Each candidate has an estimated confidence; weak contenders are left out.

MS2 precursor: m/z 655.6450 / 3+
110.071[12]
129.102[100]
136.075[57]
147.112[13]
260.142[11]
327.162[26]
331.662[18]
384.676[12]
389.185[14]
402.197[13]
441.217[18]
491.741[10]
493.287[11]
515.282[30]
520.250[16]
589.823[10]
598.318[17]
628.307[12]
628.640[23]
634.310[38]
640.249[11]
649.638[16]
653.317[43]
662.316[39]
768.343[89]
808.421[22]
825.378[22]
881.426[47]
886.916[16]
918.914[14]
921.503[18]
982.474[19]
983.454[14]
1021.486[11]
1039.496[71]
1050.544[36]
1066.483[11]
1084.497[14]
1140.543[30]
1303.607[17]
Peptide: KGTDIM(+15.99)YTGTLDC(+57.02)W(+3.99)RK, 90%
Chemical formula: C83H133N23O28S2; Share of listed intensity explained: 83%; Bond coverage: 12 of 15; Protein: ADP/ATP translocase 2 (SLC25A5, P05141); Protein positions: 245-260; Taxon: Homo sapiens; Precursor neutral mass: 1963.913 Da; Stretches of unproven order: G2-D4, W14-R15
Matched peaks:
129.102 → y1-H2O
768.343 → y5
1039.496 → y8
136.075 → immonium Y
881.426 → y6
653.317 → y4
662.316 → b6
634.310 → parent-CH4SO^3
1140.543 → y9
515.282 → b5
327.162 → y4^2
825.378 → b7
982.474 → y7
441.217 → y6^2
331.662 → b6^2
1303.607 → y10
598.318 → b6-CH4SO
649.638 → parent-H2O^3
520.250 → y8^2
886.916 → y15-CH4SO^2
983.454 → b9
918.914 → y15^2
1084.497 → b10
402.197 → b4
147.112 → y1
384.676 → y5^2
1066.483 → b10-H2O
1021.486 → y8-H2O
493.287 → y3
491.741 → y7^2

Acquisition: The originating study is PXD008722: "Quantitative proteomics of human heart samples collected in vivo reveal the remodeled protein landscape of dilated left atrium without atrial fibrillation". The sample was obtained from Homo sapiens. Recorded for this sample: material: right atrium biopsy; clinical group: mitral valve regurgitation; fraction: 2. Cleavage enzyme: trypsin. Fragmentation: HCD; instrument: Q Exactive.